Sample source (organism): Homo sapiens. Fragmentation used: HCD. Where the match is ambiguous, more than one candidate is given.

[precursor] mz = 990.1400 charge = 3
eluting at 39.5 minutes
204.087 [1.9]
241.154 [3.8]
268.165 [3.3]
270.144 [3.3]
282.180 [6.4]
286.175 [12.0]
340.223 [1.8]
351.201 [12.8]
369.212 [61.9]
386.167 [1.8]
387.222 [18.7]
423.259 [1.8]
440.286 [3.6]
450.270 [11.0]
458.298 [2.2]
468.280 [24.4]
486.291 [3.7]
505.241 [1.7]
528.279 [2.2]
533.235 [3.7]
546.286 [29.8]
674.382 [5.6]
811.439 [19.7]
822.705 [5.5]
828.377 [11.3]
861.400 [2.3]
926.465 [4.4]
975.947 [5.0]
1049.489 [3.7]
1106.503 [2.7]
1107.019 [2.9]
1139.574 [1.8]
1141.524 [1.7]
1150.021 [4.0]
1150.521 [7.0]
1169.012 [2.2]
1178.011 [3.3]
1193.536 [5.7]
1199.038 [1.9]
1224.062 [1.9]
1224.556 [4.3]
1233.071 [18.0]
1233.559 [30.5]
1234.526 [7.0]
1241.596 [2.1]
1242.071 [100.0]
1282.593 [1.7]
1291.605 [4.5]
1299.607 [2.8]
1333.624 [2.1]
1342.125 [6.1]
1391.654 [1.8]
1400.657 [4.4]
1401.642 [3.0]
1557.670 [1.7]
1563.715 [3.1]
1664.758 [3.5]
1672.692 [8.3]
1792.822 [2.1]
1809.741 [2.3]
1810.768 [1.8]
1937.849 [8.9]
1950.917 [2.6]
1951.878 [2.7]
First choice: SVVTVPSSNFGTQTYTC[Carbamidomethyl]NVDHKPSNTK
Conf.: very strong
Runners-up: none in contention
Modified residues: carbamidomethylation on C17 | Formula: C126H198N36O45S | Share of listed intensity explained: 72% | From protein: Immunoglobulin heavy constant gamma 2 (IGHG2, P01859) | Organism: Homo sapiens | Measured neutral mass: 2967.398 Da | Stretches of unproven order: S1-V2, G11-T12, N18-V19, P23-K27
Peak assignments: 268.165 [b3-H2O]; 286.175 [b3]; 369.212 [b4-H2O]; 386.167 [internal-PSSN]; 387.222 [b4]; 458.298 [a5]; 468.280 [b5-H2O]; 486.291 [b5]; 528.279 [y5-H2O]; 533.235 [internal-PSSNF]; 546.286 [y5]; 674.382 [y6]; 811.439 [y7]; 926.465 [y8]; 975.947 [y17²⁺]; 1049.489 [y18²⁺]; 1106.503 [y19²⁺]; 1139.574 [y10]; 1150.021 [y20²⁺]; 1150.521 [y20²⁺ iso1]; 1193.536 [y21²⁺]; 1233.559 [y22-NH3²⁺]; 1242.071 [y22²⁺]; 1291.605 [y23²⁺]; 1299.607 [y11]; 1342.125 [y24²⁺]; 1391.654 [y25²⁺]; 1400.657 [y12]; 1563.715 [y13]; 1664.758 [y14]; 1792.822 [y15]